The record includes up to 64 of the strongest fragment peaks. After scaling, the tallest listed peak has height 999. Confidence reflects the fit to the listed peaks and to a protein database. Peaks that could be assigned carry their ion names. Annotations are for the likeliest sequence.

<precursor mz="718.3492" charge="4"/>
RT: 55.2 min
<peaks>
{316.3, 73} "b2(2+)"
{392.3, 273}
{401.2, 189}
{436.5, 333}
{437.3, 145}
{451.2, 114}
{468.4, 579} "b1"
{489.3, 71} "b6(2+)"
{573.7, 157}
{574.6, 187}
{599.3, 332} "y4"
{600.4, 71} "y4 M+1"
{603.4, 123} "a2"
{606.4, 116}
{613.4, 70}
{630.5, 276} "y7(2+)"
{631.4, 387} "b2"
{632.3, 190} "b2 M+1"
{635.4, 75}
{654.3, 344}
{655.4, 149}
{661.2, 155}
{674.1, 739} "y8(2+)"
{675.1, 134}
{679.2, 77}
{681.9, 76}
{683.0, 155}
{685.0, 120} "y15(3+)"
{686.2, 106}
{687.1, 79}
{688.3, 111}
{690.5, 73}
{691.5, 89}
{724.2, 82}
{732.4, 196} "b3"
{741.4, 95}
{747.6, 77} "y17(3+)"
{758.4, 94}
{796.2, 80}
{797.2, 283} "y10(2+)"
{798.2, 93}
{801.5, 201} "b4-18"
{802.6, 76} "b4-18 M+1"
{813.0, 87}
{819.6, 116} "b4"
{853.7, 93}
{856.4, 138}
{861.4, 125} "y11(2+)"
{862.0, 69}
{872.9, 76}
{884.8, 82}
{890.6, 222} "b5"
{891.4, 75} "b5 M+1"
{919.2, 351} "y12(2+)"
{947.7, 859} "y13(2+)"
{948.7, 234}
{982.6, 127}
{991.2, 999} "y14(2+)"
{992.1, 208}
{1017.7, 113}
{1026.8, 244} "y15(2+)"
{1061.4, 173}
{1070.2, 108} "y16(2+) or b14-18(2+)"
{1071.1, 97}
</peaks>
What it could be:
#1 (itraq8)-YYTSASGDEM(ox)VSLK(itraq8)DYC(cam)TR, probability 99%
Theoretical neutral mass: 2869.3724 Da | Precursor error: -1.6 ppm | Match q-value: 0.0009 | Neutral mass: 2869.368 Da | Residues whose order the peaks leave open: M10-V11, L13-D15, Y16-R19

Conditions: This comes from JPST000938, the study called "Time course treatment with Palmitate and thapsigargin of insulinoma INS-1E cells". Sample from Rattus rattus. Protease: trypsin. Fragmentation: CID; instrument: LTQ Orbitrap Velos. Low-resolution MS/MS; allow 0.5 m/z on fragment masses.